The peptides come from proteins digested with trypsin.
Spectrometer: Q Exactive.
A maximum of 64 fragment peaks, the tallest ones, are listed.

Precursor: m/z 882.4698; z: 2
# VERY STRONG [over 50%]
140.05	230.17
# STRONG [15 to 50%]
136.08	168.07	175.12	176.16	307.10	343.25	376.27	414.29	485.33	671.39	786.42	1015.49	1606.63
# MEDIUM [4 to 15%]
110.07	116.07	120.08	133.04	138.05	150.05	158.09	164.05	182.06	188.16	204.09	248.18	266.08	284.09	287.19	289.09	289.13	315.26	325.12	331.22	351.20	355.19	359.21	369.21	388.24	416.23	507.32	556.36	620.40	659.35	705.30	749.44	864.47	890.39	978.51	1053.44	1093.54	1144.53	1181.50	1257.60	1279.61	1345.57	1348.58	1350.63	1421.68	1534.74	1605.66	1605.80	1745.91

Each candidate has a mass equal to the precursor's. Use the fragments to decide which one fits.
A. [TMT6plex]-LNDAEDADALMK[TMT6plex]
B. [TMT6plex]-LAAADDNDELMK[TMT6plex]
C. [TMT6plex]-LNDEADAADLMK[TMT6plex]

Answer: B
Matched b and y ions stand at 7 for A, 18 for B and 7 for C.

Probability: 99%
Fragment annotation: cleaved tag = 230.17, y1 = 376.27, b1 = 343.25, b2 = 414.29, b6 = 786.42, b3 = 485.33, b5 = 671.39, b8 = 1015.49, a1 = 315.26, b9 = 1144.53, y11 = 1421.68, y4 = 749.44, y2 = 507.32, y6 = 978.51, y7 = 1093.54, y3 = 620.40, b4 = 556.36, y9 = 1279.61, y10 = 1350.63, y5 = 864.47